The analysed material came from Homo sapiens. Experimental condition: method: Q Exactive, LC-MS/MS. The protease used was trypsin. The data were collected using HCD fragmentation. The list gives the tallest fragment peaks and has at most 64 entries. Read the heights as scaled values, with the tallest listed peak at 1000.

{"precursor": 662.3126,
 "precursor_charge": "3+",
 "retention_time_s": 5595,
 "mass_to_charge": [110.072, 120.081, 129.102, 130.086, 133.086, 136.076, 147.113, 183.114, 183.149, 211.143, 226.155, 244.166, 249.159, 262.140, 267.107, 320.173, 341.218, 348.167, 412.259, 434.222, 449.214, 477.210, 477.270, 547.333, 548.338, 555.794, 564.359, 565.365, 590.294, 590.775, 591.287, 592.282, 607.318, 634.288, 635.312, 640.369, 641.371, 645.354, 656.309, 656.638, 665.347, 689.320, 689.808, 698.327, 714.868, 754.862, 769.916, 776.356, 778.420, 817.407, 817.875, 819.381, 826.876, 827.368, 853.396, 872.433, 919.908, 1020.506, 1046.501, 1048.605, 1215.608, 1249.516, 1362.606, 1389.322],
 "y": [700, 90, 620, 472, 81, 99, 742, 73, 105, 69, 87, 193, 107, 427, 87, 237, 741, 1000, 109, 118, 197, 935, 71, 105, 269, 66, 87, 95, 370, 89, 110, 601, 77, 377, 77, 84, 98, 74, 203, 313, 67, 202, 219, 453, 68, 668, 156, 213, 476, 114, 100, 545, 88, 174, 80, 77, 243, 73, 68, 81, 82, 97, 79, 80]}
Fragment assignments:
147.113  y1
262.140  y2
434.222  y4
1020.506  y9
590.775  y10(2+)
634.288  y11(2+)
698.327  y12(2+)
754.862  y13(2+)
819.381  y14(2+)
592.282  y15(3+)
348.167  b3
477.210  b4
590.294  b5
776.356  b13(2+)
826.876  b14(2+)
919.908  b16(2+)
129.102  y1-H2O
130.086  y1-NH3
872.433  y8-NH3
689.320  y12-H2O(2+)
689.808  y12-NH3(2+)
817.875  b14-H2O(2+)
853.396  b15-H2O(2+)
183.114  a2
320.173  a3
449.214  a4
656.309  precursor-H2O(3+)
656.638  precursor-NH3(3+)
267.107  HE internal
110.072  imm(H)
Interpretation: (-17.03)-QVHEIQSC(+57.02)MGRLETADK - near certain, 99%
Modified residues: cyclisation to pyroglutamate on the N-terminus and carbamidomethylation on C8 | Share of listed intensity explained: 70% | Bond coverage: 11 of 16 | Protein match: Golgi SNAP receptor complex member 2 (GOSR2, O14653) | Measured neutral mass: 1983.916 Da